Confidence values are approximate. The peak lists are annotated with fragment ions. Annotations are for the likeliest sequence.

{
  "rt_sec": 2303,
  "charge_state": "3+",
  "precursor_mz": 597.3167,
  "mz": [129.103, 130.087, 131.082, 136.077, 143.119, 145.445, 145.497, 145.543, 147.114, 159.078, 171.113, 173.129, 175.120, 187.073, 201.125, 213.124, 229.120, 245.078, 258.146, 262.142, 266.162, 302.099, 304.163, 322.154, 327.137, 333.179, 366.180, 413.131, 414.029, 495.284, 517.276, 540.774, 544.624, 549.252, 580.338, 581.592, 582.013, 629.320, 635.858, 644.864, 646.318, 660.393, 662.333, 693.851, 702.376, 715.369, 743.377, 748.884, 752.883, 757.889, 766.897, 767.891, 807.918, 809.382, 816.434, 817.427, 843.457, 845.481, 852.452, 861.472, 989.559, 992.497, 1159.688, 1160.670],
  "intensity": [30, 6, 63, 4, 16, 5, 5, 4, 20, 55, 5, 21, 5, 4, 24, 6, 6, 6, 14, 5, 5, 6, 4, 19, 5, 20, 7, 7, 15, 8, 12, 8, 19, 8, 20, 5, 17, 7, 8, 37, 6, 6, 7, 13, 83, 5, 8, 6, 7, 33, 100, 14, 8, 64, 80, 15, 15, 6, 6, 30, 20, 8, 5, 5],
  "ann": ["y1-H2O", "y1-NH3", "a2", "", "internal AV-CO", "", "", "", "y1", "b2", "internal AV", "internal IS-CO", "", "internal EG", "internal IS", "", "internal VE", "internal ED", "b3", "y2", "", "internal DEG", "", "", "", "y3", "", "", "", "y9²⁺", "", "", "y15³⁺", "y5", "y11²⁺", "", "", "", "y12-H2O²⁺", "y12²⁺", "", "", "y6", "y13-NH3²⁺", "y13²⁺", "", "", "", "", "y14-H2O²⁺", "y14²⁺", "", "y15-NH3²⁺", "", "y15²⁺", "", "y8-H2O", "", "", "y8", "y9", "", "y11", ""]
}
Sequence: SAVEDEGLKGK(me)ISEADK
How sure: 0.85
Next best: another sequence or form - 0.15
Mods: methylation on K11; Formula: C75H128N20O30; Error: +9.9 ppm; Explained intensity: 73%; Bonds covered: 12 of 16; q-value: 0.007; Protein's organism: Homo sapiens

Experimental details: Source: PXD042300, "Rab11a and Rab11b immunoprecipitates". Organism(s): Homo sapiens. Recorded for this sample: strain: HEK293T; material: cell lysate immunoprecipitate; genotype: transient overexpression of 3xFLAG-RAB11B; treatment: pull-down bait: FLAG-RAB11B; extract: anti-FLAG M2 immunoprecipitate, SDS-PAGE in-gel trypsin digest. Proteolysis was carried out with trypsin. The instrument was Q Exactive HF, and the fragmentation method was HCD.